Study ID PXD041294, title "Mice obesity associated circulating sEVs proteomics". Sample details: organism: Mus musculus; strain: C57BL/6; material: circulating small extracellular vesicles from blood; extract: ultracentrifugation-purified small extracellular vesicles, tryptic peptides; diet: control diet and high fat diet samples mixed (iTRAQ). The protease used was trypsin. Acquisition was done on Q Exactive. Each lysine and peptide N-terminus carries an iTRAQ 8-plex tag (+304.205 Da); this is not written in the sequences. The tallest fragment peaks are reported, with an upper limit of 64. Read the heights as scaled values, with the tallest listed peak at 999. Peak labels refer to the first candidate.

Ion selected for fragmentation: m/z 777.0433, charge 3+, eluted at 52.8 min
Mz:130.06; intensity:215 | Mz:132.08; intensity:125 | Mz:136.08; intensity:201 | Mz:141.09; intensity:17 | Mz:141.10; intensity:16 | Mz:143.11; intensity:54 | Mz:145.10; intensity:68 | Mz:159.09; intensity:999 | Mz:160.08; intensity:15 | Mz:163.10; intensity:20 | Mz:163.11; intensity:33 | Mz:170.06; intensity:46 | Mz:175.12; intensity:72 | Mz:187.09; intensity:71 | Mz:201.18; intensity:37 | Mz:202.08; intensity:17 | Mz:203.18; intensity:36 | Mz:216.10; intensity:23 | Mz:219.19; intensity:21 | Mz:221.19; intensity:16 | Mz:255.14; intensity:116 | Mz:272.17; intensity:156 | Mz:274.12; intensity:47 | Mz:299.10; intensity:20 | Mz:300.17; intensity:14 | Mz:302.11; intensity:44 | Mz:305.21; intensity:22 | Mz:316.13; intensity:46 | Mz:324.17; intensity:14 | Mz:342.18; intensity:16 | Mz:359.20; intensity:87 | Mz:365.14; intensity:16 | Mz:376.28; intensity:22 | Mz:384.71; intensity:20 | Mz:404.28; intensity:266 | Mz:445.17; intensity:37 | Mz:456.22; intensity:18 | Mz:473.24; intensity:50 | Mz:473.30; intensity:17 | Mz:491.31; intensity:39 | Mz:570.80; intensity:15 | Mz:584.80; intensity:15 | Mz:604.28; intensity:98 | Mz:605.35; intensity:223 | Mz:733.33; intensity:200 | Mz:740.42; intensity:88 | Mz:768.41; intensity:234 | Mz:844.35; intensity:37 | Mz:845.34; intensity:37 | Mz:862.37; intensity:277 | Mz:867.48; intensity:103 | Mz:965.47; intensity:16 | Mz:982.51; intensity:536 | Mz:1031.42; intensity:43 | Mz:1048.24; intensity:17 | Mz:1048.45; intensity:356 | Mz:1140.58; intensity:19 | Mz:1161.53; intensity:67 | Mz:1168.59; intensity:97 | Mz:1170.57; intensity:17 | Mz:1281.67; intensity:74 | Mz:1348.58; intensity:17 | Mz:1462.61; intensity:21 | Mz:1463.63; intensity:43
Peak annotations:
m/z 175.12: y1 +R
m/z 272.17: y2 +P
m/z 359.20: y3 +S
m/z 473.24: y4 +N
m/z 604.28: y5 +M
m/z 733.33: y6 +E
m/z 862.37: y7 +E
m/z 1048.45: y8 +W
m/z 1161.53: y9 +L
m/z 1462.61: y11 +DW
m/z 404.28: b1 +V
m/z 491.31: b2 +S
m/z 605.35: b3 +N
m/z 768.41: b4 +Y
m/z 867.48: b5 +V
m/z 982.51: b6 +D
m/z 1168.59: b7 +W
m/z 1281.67: b8 +L
m/z 255.14: y2-NH3
m/z 342.18: y3-NH3
m/z 456.22: y4-NH3
m/z 844.35: y7-H2O
m/z 845.34: y7-NH3
m/z 1031.42: y8-NH3
m/z 473.30: b2-H2O
m/z 376.28: a1
m/z 740.42: a4
m/z 202.08: internal SN
m/z 274.12: internal DW-CO
m/z 300.17: internal WL
m/z 302.11: internal DW
m/z 316.13: internal WE
m/z 365.14: internal SNY
m/z 445.17: internal WEE
m/z 136.08: Imm-Y
m/z 159.09: Imm-W
m/z 305.21: cleaved tag
Sequences that fit:
* VSNYVDWLWEEMNSPR: confident
Modified residues: only the fixed ones
Formula: C98[13C]7H153N26[15N]O31S
Matched intensity: 82%
Bond coverage: 15 of 15
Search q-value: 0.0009
Residues the ladder does not order: none